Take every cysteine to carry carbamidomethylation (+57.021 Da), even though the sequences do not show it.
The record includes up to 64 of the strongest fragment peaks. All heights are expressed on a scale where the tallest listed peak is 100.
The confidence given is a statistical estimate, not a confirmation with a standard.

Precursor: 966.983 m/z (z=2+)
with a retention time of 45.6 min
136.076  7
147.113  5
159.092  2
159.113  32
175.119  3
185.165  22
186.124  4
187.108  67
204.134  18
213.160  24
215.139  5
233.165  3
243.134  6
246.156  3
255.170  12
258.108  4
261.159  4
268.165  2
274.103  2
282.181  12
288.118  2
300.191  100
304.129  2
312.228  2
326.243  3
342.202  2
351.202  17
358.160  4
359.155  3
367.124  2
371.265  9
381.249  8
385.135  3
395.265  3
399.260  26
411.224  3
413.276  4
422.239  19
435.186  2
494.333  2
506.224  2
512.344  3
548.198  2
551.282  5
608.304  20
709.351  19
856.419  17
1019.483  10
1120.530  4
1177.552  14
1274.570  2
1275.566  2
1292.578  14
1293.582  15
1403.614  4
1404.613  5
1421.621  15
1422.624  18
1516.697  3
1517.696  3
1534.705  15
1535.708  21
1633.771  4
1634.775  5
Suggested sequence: SVLVLEDGTYFTGEAFGK
How sure: very high
Formula: C89H133N19O29
Theoretical neutral mass: 1931.9517 Da
Matched intensity: 93%
Source protein: Carbamoyl phosphate synthase small chain (carA, A3DGK9)
Protein positions: 3-20
Order not shown by the fragments: S1-V2
Fragment annotation:
136.076: immonium Y
147.113: y1
159.113: a2
185.165: int VL-CO
186.124: y2-H2O
187.108: b2
204.134: y2
213.160: int VL
215.139: int LE-CO
243.134: int LE
258.108: int GEA
274.103: int DGT
282.181: b3-H2O
288.118: int TGE
300.191: b3
312.228: int VLV
326.243: int LVL
342.202: int VLE
351.202: y3
358.160: int LED
359.155: int TGEA
371.265: a4
381.249: b4-H2O
399.260: b4
422.239: y4
435.186: int FTGE
494.333: b5-H2O
512.344: b5
551.282: y5
608.304: y6
709.351: y7
856.419: y8
1019.483: y9
1120.530: y10
1177.552: y11
1274.570: y12-H2O
1275.566: y12-H2O isotope
1292.578: y12
1293.582: y12 isotope
1403.614: y13-H2O
1404.613: y13-H2O isotope
1421.621: y13
1422.624: y13 isotope
1516.697: y14-H2O
1517.696: y14-H2O isotope
1534.705: y14
1535.708: y14 isotope
1633.771: y15
1634.775: y15 isotope

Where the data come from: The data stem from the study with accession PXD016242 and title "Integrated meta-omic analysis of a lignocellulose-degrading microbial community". The sample: organism: SEM1b microbial consortium (Ruminiclostridium thermocellum, Coprothermobacter proteolyticus, Methanothermobacter thermautotrophicus and others); material: cells from culture; medium: spruce cellulose medium; time: 13 h. Protein cleavage by trypsin. Instrument = Q Exactive; fragmentation = HCD.